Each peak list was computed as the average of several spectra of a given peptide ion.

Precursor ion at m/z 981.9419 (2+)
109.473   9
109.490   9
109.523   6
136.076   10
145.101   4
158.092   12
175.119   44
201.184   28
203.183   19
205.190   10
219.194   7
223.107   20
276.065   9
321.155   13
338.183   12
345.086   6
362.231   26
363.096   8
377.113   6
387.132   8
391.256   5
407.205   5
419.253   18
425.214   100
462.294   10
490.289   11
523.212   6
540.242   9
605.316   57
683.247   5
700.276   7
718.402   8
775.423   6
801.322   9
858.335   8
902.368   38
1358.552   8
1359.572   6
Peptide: (+304.21)-GGADLGNGDTTC(+57.02)DSYR
Reliability: 0.99
Modifications: an iTRAQ 8-plex tag on the N-terminus and carbamidomethylation on C12; Theoretical neutral mass: 1961.8692 Da; Explained intensity: 78%; Cleavages seen: 13 of 15; Protein's organism: Arabidopsis thaliana; Order not fixed by the main ion series: N7-D9
Assignments:
* 136.076 = immonium Y
* 158.092 = y1-NH3+
* 175.119 = y1+
* 276.065 = int(C(+57.02)D)
* 321.155 = y2-NH3+
* 338.183 = y2+
* 345.086 = int(C(+57.02)DS-H2O)
* 362.231 = b1+
* 363.096 = int(C(+57.02)DS)
* 377.113 = int(TC(+57.02)D)
* 391.256 = a2+
* 407.205 = y3-H2O+
* 419.253 = b2+
* 425.214 = y3+
* 462.294 = a3+
* 490.289 = b3+
* 523.212 = y4-NH3+
* 540.242 = y4+
* 605.316 = b4+
* 683.247 = y5-NH3+
* 700.276 = y5+
* 718.402 = b5+
* 775.423 = b6+
* 801.322 = y6+
* 902.368 = y7+
* 1358.552 = y12+
* 1359.572 = y12+ 13C

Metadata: Species: Arabidopsis thaliana. The peptide ions were fragmented by HCD.